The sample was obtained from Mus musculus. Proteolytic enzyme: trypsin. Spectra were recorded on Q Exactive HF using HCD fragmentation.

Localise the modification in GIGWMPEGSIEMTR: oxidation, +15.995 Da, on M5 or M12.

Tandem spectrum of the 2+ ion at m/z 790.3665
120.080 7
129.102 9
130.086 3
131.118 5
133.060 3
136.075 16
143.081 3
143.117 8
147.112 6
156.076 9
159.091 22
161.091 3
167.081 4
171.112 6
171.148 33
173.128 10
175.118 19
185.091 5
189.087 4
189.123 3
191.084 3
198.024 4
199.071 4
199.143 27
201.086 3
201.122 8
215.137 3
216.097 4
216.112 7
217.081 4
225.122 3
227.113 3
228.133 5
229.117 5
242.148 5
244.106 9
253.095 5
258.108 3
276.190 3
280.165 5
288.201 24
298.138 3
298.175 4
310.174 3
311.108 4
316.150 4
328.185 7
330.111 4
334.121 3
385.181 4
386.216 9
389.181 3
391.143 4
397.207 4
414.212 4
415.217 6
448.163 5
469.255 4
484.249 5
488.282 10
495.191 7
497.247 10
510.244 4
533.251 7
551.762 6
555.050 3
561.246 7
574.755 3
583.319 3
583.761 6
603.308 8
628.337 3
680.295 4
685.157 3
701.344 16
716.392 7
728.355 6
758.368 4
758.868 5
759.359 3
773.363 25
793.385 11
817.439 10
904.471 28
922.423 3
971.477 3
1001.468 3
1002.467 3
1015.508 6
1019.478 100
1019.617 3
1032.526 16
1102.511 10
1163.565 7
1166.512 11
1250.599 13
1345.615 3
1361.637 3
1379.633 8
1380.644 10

Assigned site M5: GIGWM[Oxidation]PEGSIEMTR. Looking at b5 at 561.246, y7 at 793.385 and y9 at 1019.478, the match is with M5, not with M12.

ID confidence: confident
Annotated peaks:
ion	m/z
y9	1019.478
Imm-W	159.091
y1	175.118
y7	793.385
y10	1166.512
b5-64	497.247
y10-64	1102.511
a4	386.216
a2	143.117
a5	533.251
b5	561.246
b2	171.112
y10-64^2	551.762
y10^2	583.761
precursor-64^2 isotope	758.868
b3	228.133
b4	414.212
y9^2	510.244
int(GWM[Oxidation])	391.143
precursor-64^2	758.368
y8	922.423
y9-18 isotope	1002.467
y10-18^2	574.755
y12-64	1345.615
y9-18	1001.468
Likely co-fragmented peptide: VVESMQSTLDAEIR (2+), giving b2 199.143, y2 288.201, b3 328.185, b4 415.217, y4 488.282, y5 603.308, y6 716.392, y7 817.439, y8 904.471, y9 1032.526, y10 1163.565, y11 1250.599, y12 1379.633